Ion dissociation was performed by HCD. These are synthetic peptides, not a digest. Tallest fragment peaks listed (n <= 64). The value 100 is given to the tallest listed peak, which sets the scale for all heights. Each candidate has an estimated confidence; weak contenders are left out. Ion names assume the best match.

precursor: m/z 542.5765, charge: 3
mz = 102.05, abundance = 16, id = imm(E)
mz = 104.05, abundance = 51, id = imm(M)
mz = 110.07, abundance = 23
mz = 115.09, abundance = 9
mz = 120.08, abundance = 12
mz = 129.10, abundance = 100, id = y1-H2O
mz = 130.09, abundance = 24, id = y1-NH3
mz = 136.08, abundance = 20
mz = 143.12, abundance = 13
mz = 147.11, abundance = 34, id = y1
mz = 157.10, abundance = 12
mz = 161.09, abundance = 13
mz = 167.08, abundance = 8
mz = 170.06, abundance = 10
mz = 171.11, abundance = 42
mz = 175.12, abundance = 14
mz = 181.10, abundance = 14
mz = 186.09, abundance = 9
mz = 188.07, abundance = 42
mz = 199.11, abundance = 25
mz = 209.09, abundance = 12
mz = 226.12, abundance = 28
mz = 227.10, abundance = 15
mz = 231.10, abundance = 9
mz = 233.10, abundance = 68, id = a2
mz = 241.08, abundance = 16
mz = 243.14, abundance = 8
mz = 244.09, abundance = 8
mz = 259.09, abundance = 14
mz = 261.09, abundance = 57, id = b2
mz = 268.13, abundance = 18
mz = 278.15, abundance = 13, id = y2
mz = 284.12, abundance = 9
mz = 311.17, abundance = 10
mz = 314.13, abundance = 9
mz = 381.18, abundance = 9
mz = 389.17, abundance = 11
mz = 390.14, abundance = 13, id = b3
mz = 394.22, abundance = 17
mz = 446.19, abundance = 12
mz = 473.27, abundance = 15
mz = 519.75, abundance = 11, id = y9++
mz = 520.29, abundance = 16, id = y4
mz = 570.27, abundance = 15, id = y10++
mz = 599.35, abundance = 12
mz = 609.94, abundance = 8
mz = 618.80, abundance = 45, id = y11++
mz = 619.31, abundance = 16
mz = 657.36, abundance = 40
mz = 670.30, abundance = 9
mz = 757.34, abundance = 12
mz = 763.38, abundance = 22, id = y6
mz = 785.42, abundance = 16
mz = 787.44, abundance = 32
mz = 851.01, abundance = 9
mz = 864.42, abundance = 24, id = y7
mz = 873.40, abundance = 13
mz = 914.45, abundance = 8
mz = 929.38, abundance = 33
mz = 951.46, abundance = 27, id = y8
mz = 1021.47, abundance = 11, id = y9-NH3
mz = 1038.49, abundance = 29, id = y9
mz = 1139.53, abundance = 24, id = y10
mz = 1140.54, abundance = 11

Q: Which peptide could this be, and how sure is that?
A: MEEPTSSTNENKMK - confident

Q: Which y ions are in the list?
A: y1, y2, y4, y6, y7, y8, y9, y10 and y11.

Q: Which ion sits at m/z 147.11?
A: Peak at m/z 147.11, assigned y1: the last residue (K), charge 1+.

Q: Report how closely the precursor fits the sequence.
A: The calculated m/z equals 542.5764; accordingly, the error equals +0.2 ppm.